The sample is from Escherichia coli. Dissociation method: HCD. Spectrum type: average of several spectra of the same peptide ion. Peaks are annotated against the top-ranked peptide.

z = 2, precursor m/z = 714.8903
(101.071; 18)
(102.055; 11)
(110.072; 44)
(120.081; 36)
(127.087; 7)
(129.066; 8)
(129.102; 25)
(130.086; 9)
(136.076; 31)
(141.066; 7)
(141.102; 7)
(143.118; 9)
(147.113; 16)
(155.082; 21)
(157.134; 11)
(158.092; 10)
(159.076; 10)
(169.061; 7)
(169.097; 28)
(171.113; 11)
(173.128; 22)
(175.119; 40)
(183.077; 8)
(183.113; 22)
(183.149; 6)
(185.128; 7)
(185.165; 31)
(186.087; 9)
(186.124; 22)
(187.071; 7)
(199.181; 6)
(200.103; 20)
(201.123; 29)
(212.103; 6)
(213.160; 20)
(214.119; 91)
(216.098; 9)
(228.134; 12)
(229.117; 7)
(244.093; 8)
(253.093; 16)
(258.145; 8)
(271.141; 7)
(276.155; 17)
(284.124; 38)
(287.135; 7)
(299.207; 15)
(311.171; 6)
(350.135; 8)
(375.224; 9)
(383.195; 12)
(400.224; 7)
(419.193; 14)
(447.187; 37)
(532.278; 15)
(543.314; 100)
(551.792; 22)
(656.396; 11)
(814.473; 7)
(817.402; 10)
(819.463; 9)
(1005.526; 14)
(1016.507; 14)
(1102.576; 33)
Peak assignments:
mz,ion
147.113,y1 +K
276.155,y2 +D(me)
375.224,y3 +V
543.314,y5 +PA
656.396,y6 +I
819.463,y7 +Y
1005.526,y9 +GE
1102.576,y10 +P
551.792,y10++
214.119,b3 +GGV
129.102,y1-H2O
130.086,y1-NH3
258.145,y2-H2O
186.124,a3
284.124,PGE internal
350.135,GEY internal
447.187,PGEY internal
102.055,imm. E
136.076,imm. Y
Assignment: GGVIPGEYIPAVD(me)K [99%]
Modifications: methylation on D13; Elemental formula: C66H105N15O20; Intensity explained: 45%; Order taken from the database: G1-V3, G6-E7, P10-A11